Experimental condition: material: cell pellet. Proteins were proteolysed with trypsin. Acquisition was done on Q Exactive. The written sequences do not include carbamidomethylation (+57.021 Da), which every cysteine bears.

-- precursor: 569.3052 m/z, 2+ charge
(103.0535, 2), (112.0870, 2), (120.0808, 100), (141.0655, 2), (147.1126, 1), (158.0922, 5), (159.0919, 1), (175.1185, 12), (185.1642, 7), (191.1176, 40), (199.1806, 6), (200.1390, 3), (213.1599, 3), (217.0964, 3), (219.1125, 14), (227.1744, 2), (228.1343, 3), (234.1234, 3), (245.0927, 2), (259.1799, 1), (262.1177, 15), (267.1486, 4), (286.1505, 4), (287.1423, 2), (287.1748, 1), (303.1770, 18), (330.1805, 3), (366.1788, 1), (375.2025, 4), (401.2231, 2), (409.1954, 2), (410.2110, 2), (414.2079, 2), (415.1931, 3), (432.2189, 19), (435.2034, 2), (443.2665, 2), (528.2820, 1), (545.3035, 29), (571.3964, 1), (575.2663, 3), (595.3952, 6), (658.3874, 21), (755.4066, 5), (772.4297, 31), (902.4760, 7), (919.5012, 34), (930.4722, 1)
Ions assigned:
y(1): 175.1185
y(3): 303.1770
y(4): 432.2189
y(5): 545.3035
y(6): 658.3874
y(7): 772.4297
y(8): 919.5012
b(2): 219.1125
b(3): 366.1788
y(1)-17: 158.0922
y(3)-17: 286.1505
y(4)-18: 414.2079
y(4)-17: 415.1931
y(5)-17: 528.2820
y(7)-17: 755.4066
y(8)-17: 902.4760
a(2): 191.1176
internal LL-28: 199.1806
internal NL-28: 200.1390
internal LL: 227.1744
internal NL: 228.1343
internal FN-28: 234.1234
internal FN: 262.1177
internal FNL: 375.2025
immonium R-17: 112.0870
immonium F: 120.0808
Proposed peptides:
1. AFFNLLEGAR (near certain)
Mods: none; Precursor error: -1.8 ppm; Bonds covered: 7 of 9; Protein match: Uncharacterized protein (HMPREF9195_01617, A0AA87NTY4); Order not fixed by the main ion series: A1-F2, G8-A9